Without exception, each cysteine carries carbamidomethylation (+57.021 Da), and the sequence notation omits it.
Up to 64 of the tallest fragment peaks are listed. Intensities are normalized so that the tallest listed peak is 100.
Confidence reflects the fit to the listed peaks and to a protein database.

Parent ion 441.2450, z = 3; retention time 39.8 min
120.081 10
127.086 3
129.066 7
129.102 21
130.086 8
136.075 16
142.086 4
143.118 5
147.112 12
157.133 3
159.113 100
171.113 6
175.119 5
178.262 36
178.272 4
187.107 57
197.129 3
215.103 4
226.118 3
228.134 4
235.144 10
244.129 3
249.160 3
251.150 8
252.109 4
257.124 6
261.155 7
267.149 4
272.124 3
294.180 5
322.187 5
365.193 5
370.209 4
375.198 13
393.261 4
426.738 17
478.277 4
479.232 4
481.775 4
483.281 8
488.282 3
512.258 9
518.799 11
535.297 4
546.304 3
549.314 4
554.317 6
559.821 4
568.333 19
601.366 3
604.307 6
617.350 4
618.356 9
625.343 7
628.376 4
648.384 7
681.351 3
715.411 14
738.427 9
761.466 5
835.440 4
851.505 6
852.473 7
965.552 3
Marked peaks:
147.112: y1 +K
261.155: y2 +N
375.198: y3 +N
512.258: y4 +H
625.343: y5 +L
738.427: y6 +L
851.505: y7 +I
554.317: y10^2 +GAQ
215.103: b2 +DV
272.124: b3 +G
129.102: y1-H2O
130.086: y1-NH3
481.775: y8-NH3^2
187.107: a2
244.129: a3
228.134: int. VGA
257.124: int. GAQ
365.193: int. LHN
370.209: int. GAQI
478.277: int. LLHN
Assignment: DVGAQILLHNNK [99%]
Molecular formula: C57H96N18O18; Precursor error: -1.4 ppm; Matched intensity: 33%; Protein: Cytosolic non-specific dipeptidase (CNDP1, A0A096N137); Neutral mass: 1320.713 Da; Residues whose order the peaks leave open: D1-V2, A4-Q5

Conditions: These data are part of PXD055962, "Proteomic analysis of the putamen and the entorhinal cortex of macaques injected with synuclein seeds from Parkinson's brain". Sample details: organism: Papio (baboon). The proteins were cleaved with trypsin. The measurements used Orbitrap Fusion Lumos as the mass spectrometer and HCD for fragmentation.